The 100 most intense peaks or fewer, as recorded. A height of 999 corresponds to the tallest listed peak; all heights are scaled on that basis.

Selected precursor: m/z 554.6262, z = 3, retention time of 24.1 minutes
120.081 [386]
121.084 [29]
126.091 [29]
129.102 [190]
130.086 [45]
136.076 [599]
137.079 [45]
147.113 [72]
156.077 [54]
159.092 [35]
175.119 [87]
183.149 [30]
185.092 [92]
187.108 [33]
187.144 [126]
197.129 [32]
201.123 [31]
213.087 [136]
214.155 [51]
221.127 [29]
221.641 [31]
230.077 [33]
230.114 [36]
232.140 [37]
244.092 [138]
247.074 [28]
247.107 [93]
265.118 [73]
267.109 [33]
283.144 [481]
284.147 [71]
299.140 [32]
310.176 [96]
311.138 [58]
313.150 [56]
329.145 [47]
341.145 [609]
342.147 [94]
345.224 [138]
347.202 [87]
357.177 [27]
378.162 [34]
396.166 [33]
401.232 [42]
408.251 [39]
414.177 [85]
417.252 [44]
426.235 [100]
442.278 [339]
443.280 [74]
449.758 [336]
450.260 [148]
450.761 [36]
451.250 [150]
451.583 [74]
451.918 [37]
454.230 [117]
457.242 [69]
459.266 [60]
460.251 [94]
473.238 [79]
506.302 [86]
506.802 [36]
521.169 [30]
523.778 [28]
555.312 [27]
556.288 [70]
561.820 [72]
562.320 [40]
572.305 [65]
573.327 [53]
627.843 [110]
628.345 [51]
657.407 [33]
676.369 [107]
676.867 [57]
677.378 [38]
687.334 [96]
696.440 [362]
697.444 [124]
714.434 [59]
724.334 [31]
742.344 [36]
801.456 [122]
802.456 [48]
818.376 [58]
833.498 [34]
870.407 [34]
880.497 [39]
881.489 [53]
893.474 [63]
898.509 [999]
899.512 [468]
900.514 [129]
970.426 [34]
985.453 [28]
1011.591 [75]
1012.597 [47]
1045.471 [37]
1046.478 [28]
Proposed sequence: FYPDQLPSGSKPIGR
Match confidence: 0.99
Calculated monoisotopic mass: 1660.8573 Da
Share of listed intensity explained: 70%
Bond coverage: 10 of 14
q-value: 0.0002
Protein match: Tequila, isoform G (teq, Q9VSU2)
Order not shown by the fragments: F1-Y2, D4-Q5, S8-G9, S10-K11
Fragment assignments: 120.081 -> Imm-F, 121.084 -> Imm-F iso1, 136.076 -> Imm-Y, 137.079 -> Imm-Y iso1, 175.119 -> y1, 185.092 -> internal PS, 213.087 -> internal PD, 221.641 -> y4(2+), 232.140 -> y2, 244.092 -> internal DQ, 283.144 -> a2, 284.147 -> a2 iso1, 311.138 -> b2, 329.145 -> internal PSGS, 341.145 -> internal PDQ, 342.147 -> internal PDQ iso1, 345.224 -> y3, 357.177 -> internal DQL, 401.232 -> y8(2+), 426.235 -> internal QLPS, 442.278 -> y4, 443.280 -> y4 iso1, 449.758 -> y9(2+), 450.260 -> y9(2+) iso1, 450.761 -> y9(2+) iso2, 451.250 -> y13(3+), 451.583 -> y13(3+) iso1, 451.918 -> y13(3+) iso2, 454.230 -> internal PDQL, 457.242 -> internal PSGSK, 506.302 -> y10(2+), 506.802 -> y10(2+) iso1, 561.820 -> y11-NH3(2+), 562.320 -> y11-NH3(2+) iso1, 627.843 -> y12(2+), 628.345 -> y12(2+) iso1, 657.407 -> y6, 676.369 -> y13(2+), 676.867 -> y13(2+) iso1, 801.456 -> y8, 802.456 -> y8 iso1, 880.497 -> y9-H2O, 881.489 -> y9-NH3, 898.509 -> y9, 899.512 -> y9 iso1, 900.514 -> y9 iso2, 1011.591 -> y10, 1012.597 -> y10 iso1

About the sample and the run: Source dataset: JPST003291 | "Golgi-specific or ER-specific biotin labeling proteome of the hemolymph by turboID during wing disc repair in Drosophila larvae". The sample originates from Drosophila melanogaster. Sample details: material: larval hemolymph; genotype: fat body Mgat2-V5-TurboID (Golgi-targeted); treatment: wing disc ablation. Cleavage enzyme: trypsin. For these measurements the instrument was Q Exactive and fragmentation was done by HCD.